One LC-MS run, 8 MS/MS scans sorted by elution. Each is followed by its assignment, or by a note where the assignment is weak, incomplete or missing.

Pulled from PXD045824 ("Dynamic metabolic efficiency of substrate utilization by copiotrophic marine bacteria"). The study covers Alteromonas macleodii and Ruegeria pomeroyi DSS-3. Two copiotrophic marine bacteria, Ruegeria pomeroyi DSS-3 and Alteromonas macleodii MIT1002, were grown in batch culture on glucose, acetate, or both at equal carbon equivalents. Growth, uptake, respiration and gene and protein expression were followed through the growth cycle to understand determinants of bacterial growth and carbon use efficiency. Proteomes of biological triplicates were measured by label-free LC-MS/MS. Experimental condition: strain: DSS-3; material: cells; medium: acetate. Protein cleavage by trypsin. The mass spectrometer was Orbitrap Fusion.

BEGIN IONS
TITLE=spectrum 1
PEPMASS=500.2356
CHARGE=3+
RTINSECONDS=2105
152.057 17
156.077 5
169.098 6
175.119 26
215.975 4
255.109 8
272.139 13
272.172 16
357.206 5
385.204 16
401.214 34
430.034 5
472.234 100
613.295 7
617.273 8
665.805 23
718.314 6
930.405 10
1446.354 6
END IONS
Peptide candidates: {"APPPEQHEPDPER": "90%"}
Peak annotations: 169.098 [b2+], 175.119 [y1+], 401.214 [y3+], 613.295 [y5+], 617.273 [y10++], 665.805 [y11++], 718.314 [int. PPEQHE]

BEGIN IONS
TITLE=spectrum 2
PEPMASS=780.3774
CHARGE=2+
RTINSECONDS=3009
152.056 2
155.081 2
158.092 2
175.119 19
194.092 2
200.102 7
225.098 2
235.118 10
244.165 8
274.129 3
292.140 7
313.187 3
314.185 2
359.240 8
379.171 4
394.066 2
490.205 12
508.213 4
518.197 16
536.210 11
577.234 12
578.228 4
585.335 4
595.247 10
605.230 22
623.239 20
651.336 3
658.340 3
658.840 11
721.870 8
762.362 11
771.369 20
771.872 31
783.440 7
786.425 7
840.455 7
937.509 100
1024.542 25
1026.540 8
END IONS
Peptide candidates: {"EDGPHSPGPTPEAIR": "99%"}
Peak annotations: 155.081 [int. GP], 158.092 [y1-NH3+], 175.119 [y1+], 225.098 [int. HS], 235.118 [int. PH], 292.140 [int. GPH], 359.240 [y3+], 379.171 [int. GPHS], 508.213 [a5+], 518.197 [b5-H2O+], 536.210 [b5+], 585.335 [y5+], 595.247 [a6+], 605.230 [b6-H2O+], 623.239 [b6+], 658.340 [y13++], 771.369 [precursor-H2O++], 771.872 [precursor-H2O++ isotope], 783.440 [y7+], 840.455 [y8+], 937.509 [y9+], 1024.542 [y10+]

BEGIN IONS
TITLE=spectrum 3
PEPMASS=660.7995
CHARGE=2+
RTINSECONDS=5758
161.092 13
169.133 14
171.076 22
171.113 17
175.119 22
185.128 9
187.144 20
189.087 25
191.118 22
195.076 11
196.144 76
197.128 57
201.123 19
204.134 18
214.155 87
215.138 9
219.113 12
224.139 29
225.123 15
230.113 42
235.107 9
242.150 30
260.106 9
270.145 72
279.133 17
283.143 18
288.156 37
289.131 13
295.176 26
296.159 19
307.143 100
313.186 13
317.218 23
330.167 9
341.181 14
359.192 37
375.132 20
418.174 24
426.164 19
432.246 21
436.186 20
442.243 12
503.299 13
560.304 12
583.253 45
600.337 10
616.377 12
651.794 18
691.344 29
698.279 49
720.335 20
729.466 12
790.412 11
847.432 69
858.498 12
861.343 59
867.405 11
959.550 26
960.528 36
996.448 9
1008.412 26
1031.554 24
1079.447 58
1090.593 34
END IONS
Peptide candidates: {"QIAFYDFEC[+57.0215]K": "99%"}
Peak annotations: 214.155 [a2+], 224.139 [b2-H2O+], 225.123 [b2-NH3+], 242.150 [b2+], 289.131 [y2-H2O+], 295.176 [b3-H2O+], 296.159 [b3-NH3+], 307.143 [y2+], 313.186 [b3+], 418.174 [y3-H2O+], 426.164 [int. FYD], 436.186 [y3+], 442.243 [b4-H2O+], 583.253 [y4+], 651.794 [precursor-H2O++], 698.279 [y5+], 720.335 [b6-H2O+], 861.343 [y6+], 867.405 [b7-H2O+], 996.448 [b8-H2O+], 1008.412 [y7+], 1079.447 [y8+]
Probable co-eluting peptide: STVALGVMQDLGK/2 at m/z 659.86, with 189.087 [b2+], 204.134 [y2+], 288.156 [b3+], 317.218 [y3+], 359.192 [b4+], 432.246 [y4+], 560.304 [y5+], 691.344 [y6+], 790.412 [y7+], 847.432 [y8+], 1031.554 [y10+]

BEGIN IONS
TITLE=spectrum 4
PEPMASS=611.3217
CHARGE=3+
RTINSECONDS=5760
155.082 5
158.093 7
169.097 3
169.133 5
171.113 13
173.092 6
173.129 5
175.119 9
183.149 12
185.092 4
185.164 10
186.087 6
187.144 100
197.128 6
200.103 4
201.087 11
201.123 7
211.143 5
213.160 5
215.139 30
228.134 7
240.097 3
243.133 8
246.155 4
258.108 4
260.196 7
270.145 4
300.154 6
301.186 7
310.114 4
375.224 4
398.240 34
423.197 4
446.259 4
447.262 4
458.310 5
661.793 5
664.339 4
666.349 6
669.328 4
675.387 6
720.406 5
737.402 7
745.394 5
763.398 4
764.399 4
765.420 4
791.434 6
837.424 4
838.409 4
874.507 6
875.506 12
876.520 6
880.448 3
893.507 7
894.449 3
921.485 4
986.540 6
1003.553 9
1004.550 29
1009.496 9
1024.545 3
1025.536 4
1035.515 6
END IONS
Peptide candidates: {"AVLEQAAADLSDHIPPGK": "60%", "anything else": "40%"}
Peak annotations: 171.113 [b2+], 301.186 [y3+], 398.240 [y4+], 666.349 [b7-NH3+], 745.394 [y7-H2O+], 763.398 [y7+]

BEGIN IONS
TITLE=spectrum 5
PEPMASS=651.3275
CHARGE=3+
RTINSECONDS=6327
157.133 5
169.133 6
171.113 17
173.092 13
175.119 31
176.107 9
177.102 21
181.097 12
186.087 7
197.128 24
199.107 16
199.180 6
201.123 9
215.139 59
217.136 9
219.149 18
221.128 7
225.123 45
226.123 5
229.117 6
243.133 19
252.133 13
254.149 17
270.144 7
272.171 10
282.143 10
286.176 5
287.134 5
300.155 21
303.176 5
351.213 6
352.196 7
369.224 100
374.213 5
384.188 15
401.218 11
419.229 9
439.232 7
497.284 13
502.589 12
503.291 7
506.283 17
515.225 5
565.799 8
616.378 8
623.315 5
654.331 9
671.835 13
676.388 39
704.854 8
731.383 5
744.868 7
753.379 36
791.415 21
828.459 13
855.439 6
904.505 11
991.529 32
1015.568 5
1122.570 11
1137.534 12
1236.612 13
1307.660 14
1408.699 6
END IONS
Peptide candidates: {"ELGFPTANMSIDGLHPPR": "99%"}
Peak annotations: 171.113 [int. LG], 173.092 [int. TA], 175.119 [y1+], 181.097 [int. PT-H2O], 186.087 [int. AN], 199.107 [int. PT], 201.123 [int. SI], 215.139 [a2+], 225.123 [b2-H2O+], 229.117 [int. ID], 243.133 [b2+], 252.133 [int. PTA-H2O], 270.144 [int. PTA], 272.171 [y2+], 282.143 [b3-H2O+], 287.134 [int. TAN], 300.155 [b3+], 351.213 [y3-H2O+], 352.196 [y3-NH3+], 369.224 [y3+], 384.188 [int. PTAN], 506.283 [y4+], 515.225 [int. PTANM], 654.331 [y12++], 676.388 [y6+], 704.854 [y13++], 744.868 [y14-NH3++], 753.379 [y14++], 791.415 [y7+], 904.505 [y8+], 991.529 [y9+], 1122.570 [y10+], 1236.612 [y11+], 1307.660 [y12+], 1408.699 [y13+]

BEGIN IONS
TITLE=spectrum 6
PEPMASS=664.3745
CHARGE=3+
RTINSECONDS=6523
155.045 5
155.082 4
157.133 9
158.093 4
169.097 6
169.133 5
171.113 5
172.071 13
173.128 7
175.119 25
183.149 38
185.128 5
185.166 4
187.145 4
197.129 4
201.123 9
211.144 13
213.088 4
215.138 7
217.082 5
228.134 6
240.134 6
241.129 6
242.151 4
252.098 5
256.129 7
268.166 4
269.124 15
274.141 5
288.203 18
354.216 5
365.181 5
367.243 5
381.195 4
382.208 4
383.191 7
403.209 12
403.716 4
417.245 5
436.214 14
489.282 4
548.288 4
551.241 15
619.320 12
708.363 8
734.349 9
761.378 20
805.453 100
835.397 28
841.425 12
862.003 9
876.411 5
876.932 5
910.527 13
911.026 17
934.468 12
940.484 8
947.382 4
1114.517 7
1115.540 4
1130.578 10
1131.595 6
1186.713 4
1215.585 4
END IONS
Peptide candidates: {"GNPLPLRLPVEPGAYEIR": "99%"}
Peak annotations: 155.045 [b2-NH3+], 155.082 [int. PG], 158.093 [y1-NH3+], 169.133 [int. PV-CO], 172.071 [b2+], 175.119 [y1+], 183.149 [int. PL-CO], 197.129 [int. PV], 211.144 [int. PL], 241.129 [a3+], 252.098 [b3-NH3+], 269.124 [b3+], 288.203 [y2+], 354.216 [a4+], 365.181 [b4-NH3+], 367.243 [int. PLR], 382.208 [b4+], 383.191 [int. VEPG], 403.209 [y7++], 417.245 [y3+], 708.363 [y6+], 805.453 [y14++], 862.003 [y15++], 910.527 [y16++], 911.026 [y16++ isotope], 934.468 [y8+], 1130.578 [y10+], 1186.713 [b11+]
Probable co-eluting peptide: AISELGIYPAVDPLDSSSR/3 at m/z 664.01, with 185.128 [b2+], 436.214 [y4+], 551.241 [y5+], 761.378 [y7+], 876.411 [y8+]

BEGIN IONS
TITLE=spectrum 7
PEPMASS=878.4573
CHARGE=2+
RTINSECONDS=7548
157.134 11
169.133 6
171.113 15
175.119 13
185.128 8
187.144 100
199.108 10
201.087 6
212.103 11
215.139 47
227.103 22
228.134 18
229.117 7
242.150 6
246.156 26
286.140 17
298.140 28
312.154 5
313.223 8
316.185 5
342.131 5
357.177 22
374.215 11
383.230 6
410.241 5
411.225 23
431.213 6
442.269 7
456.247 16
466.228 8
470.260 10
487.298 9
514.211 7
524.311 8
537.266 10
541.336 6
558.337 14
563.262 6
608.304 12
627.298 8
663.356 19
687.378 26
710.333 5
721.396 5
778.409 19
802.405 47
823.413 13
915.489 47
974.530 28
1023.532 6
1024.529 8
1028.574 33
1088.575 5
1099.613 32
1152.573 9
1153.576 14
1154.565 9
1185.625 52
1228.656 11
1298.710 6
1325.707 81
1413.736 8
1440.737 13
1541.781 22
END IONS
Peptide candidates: {"TITDPEALIDEAIQAR": "99%"}
Peak annotations: 157.134 [int. AL-CO], 175.119 [y1+], 185.128 [int. AL], 187.144 [a2+], 199.108 [int. PE-CO], 201.087 [int. EA], 215.139 [b2+], 227.103 [int. PE], 229.117 [int. ID], 242.150 [int. IQ], 246.156 [y2+], 298.140 [int. PEA], 316.185 [b3+], 342.131 [int. DPE], 374.215 [y3+], 411.225 [int. PEAL], 431.213 [b4+], 487.298 [y4+], 524.311 [int. PEALI], 558.337 [y5+], 663.356 [y12++], 687.378 [y6+], 710.333 [b7-H2O+], 802.405 [y7+], 823.413 [b8-H2O+], 915.489 [y8+], 1028.574 [y9+], 1099.613 [y10+], 1228.656 [y11+], 1325.707 [y12+], 1440.737 [y13+], 1541.781 [y14+]
Probable co-eluting peptide: VAGLDLPNPVGLAAGFDK/2 at m/z 877.48, with 171.113 [b2+], 228.134 [b3+], 456.247 [b5+], 466.228 [y4+], 537.266 [y5+], 608.304 [y6+], 778.409 [y8+], 974.530 [y10+], 1088.575 [y11+], 1185.625 [y12+], 1298.710 [y13+], 1413.736 [y14+]

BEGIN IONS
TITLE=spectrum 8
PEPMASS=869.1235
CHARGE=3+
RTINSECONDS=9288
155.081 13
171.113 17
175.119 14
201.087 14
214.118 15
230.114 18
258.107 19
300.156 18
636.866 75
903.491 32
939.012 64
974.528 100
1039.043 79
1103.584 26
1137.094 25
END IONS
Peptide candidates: {"ADLTQEAAAALYDGLRDIETVLTR": "90%"}
Peak annotations: 171.113 [int. GL], 175.119 [y1+], 201.087 [int. EA], 214.118 [int. AAA], 230.114 [int. TQ], 258.107 [int. QE], 300.156 [b3+], 636.866 [y11++], 903.491 [y16++], 939.012 [y17++], 974.528 [y18++], 1039.043 [y19++]